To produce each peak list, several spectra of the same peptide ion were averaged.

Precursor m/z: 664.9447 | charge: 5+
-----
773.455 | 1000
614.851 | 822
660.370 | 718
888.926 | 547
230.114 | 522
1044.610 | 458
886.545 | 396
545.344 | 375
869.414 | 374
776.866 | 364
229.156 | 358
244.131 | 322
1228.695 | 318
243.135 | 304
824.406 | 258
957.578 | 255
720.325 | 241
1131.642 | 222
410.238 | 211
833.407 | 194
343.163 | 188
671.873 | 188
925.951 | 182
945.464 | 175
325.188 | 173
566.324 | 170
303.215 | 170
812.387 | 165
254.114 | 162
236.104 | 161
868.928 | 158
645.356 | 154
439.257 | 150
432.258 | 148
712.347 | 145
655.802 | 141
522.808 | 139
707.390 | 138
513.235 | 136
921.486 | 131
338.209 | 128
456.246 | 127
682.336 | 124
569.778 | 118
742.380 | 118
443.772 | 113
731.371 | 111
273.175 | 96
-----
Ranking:
* ELLTQMGHLYGHVADELANPSSAILDIERK [0.99]
Chemical formula: C145H234N40O47S
Calculated mass: 3319.6871 Da
Matched intensity: 72%
Ion assignments: y2 303.215; y3 432.258; y4 545.344; y4²⁺ 273.175; y5 660.370; y6 773.455; y7 886.545; y7²⁺ 443.772; y8 957.578; y9 1044.610; y9²⁺ 522.808; y10 1131.642; y10²⁺ 566.324; y11 1228.695; y11²⁺ 614.851; y11³⁺ 410.238; y12²⁺ 671.873; y13²⁺ 707.390; y17²⁺ 921.486; b2 243.135; b15²⁺ 833.407; b3-H2O 338.209; b4-H2O 439.257; b12-NH3²⁺ 682.336; b13-H2O²⁺ 731.371; b15-H2O²⁺ 824.406; b16-H2O²⁺ 888.926; b17-H2O²⁺ 945.464; internal-TQ 230.114; internal-PSSA 343.163; internal-PSSAI 456.246

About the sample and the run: The sample analysed here came from Escherichia coli. The fragmentation method was HCD.